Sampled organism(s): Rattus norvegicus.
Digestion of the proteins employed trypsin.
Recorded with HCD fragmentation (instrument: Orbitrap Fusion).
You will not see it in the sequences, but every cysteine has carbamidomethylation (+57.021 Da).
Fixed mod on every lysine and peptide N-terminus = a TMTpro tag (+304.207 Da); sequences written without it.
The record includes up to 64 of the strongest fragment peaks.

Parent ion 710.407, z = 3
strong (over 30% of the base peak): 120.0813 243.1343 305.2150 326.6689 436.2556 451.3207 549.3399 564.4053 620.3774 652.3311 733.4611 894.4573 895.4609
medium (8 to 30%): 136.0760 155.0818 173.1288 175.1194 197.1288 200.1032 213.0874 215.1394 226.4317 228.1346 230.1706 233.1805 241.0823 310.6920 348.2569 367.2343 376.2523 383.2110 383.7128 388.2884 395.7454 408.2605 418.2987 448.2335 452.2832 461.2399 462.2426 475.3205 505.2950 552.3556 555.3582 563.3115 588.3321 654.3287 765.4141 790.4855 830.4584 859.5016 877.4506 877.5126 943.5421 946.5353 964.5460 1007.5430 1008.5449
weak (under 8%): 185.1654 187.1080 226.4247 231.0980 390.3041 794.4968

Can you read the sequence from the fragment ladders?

The precursor sits at m/z 710.407 with charge 3+, so the neutral mass is 2128.199 Da.

We read the y series from the C-terminus, starting from water plus a proton (19.018):
y1 451.3207: +432.3029 = K(+304.21)
y2 564.4053: +113.0846 = L/I
y4 794.4968: +230.0915 = a gap that may be E + T, or M + V (this step gives no order)
Spacing between the final y ion and MH+: 1334.71 = a gap of unknown composition

Here is the b series, read from the N-terminus and starting from a proton (1.007):
b1 436.2556: +435.2483 = M with the terminal +304.21
b2 549.3399: +113.0843 = L/I
b3 620.3774: +71.0375 = A
b4 733.4611: +113.0837 = L/I
b5 790.4855: +57.0244 = G
b6 877.5126: +87.0271 = S
b7 964.5460: +87.0334 = S

From b 964.5460, y 794.4968 and the neutral mass: 371.17 = a gap of unknown composition

These steps get as far as MLALGSS{371.17}{230.0915}LK, leaving the gaps open. Leu and Ile weigh the same, so both are written L.

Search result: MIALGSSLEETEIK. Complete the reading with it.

371.17 = LEE (calculated 371.169)
230.0915 = TE (calculated 230.090)
Peptide mass: 2128.195 Da (calculated).

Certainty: 99%
Peak labels: intact tag = 305.2150, a1 = 408.2605, b1 = 436.2556, y1 = 451.3207, b2 = 549.3399, y2 = 564.4053, b3 = 620.3774, b4 = 733.4611, b5 = 790.4855, y4 = 794.4968, b6-H2O = 859.5016, b6 = 877.5126, b7-H2O = 946.5353, b7 = 964.5460